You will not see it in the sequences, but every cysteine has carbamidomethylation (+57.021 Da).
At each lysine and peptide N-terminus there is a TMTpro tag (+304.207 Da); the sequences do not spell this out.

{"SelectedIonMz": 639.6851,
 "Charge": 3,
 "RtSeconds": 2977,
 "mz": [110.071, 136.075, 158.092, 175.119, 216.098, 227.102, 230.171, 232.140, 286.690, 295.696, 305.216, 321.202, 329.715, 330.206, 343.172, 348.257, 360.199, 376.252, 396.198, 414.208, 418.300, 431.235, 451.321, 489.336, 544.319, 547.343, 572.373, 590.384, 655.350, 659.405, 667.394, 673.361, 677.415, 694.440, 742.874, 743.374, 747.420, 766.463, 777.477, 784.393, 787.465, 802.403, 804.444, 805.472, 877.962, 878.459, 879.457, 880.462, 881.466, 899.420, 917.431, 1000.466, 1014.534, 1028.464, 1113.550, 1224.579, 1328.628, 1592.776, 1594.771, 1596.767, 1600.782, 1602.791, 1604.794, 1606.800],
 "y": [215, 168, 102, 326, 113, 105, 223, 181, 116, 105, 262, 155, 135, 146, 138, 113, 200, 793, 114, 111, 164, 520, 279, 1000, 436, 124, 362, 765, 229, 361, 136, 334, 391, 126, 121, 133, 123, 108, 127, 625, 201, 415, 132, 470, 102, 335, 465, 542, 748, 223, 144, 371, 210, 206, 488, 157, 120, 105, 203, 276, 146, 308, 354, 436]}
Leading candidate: LEAEGVPEVSEK and a sodium ion in place of a proton (+21.982 Da), position not fixed by the fragments (about even, 40%); alternatively none of these (about even, 60%)
Precursor neutral mass: 1916.033 Da
Marked peaks: 305.216 (intact tag); 418.300 (b1); 451.321 (y1); 547.343 (b2); 590.384 (a3); 667.394 (y3); 747.420 (b4); 766.463 (y4); 804.444 (b5); 1014.534 (y6)

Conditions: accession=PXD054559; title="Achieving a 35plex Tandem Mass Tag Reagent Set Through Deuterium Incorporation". The sample originates from Homo sapiens. Digested with trypsin. Note that fragmentation was by HCD.